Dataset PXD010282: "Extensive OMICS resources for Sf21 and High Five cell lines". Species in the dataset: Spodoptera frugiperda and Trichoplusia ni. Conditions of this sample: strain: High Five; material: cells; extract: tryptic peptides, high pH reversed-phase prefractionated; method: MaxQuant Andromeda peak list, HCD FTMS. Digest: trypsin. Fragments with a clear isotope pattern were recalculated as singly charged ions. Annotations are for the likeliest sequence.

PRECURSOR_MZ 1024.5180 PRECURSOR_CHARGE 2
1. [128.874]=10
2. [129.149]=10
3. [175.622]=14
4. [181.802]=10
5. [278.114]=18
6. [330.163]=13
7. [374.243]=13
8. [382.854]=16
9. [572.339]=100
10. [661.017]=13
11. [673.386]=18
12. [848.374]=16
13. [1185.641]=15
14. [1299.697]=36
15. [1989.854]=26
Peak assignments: 374.243 y3, 572.339 y5, 673.386 y6, 1185.641 y11, 1299.697 y12, 278.114 b2
Peptide: YNSGVEVNEGNVLTPTQVK (confidence 90%)
Error: -0.4 ppm | Cleavages seen: 6 of 18 | Organism: Trichoplusia ni | Observed mass: 2047.021 Da | Residues the ladder does not order: Y1-N2, S3-V7, E9-L13, P15-T16, Q17-K19